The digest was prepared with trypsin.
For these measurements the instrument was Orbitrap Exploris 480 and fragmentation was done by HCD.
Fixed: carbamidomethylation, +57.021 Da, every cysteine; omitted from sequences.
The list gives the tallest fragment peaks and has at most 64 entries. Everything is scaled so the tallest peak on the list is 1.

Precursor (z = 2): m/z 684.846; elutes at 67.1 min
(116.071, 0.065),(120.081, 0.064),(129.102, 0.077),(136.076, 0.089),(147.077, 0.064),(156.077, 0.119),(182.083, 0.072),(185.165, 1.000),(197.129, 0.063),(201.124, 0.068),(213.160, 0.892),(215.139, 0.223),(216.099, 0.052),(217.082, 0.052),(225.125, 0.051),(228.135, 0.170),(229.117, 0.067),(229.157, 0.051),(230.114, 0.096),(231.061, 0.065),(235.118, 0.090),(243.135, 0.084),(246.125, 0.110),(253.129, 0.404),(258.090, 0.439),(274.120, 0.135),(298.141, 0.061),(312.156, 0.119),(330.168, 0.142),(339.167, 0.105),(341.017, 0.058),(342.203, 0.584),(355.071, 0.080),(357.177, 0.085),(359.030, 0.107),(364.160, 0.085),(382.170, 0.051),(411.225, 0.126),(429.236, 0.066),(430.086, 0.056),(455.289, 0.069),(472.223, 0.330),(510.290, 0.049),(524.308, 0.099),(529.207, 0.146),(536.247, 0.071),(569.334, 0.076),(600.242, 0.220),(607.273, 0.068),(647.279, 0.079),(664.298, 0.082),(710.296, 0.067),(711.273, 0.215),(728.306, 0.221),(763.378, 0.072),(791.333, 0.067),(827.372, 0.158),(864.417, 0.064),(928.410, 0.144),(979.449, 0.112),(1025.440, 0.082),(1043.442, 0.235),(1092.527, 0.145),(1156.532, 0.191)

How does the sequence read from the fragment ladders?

The precursor sits at m/z 684.846 with charge 2+, so the neutral mass is 1367.677 Da.

y ladder, read from the C-terminal end, beginning with water plus a proton (19.018):
y1 156.077: +137.059 = H
y2 253.129: +97.052 = P
y3 382.170: +129.041 = E
y4 529.207: +147.037 = M(+15.99)
y5 600.242: +71.035 = A
y6 728.306: +128.064 = Q
y7 827.372: +99.066 = V
y8 928.410: +101.038 = T
y9 1043.442: +115.032 = D
y10 1156.532: +113.090 = L/I
MH+ - last y ion: 212.15 = a mass that would fit L/I + V

So far the sequence reads [gap 212.15]LDTVQAM[+15.9949]EPH, with masses in place of the unread parts. L = Leu or Ile.

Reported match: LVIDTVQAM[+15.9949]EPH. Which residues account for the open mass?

212.15 = LV (calculated 212.152)
Calculated mass 1367.676 Da; observed 1367.677 Da.

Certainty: confident
Fragment annotation: 156.077 (y1), 253.129 (y2), 382.170 (y3), 529.207 (y4), 600.242 (y5), 728.306 (y6), 827.372 (y7), 928.410 (y8), 1043.442 (y9), 1156.532 (y10), 213.160 (b2), 235.118 (y2-H2O), 364.160 (y3-H2O), 536.247 (y5-CH4SO), 710.296 (y6-H2O), 711.273 (y6-NH3), 763.378 (y7-CH4SO), 864.417 (y8-CH4SO), 979.449 (y9-CH4SO), 1025.440 (y9-H2O), 1092.527 (y10-CH4SO), 524.308 (b5-H2O), 185.165 (a2), 201.124 (internal TV), 217.082 (internal DT), 228.135 (internal VQ), 229.117 (internal ID), 312.156 (internal IDT-H2O), 330.168 (internal IDT), 429.236 (internal VIDT)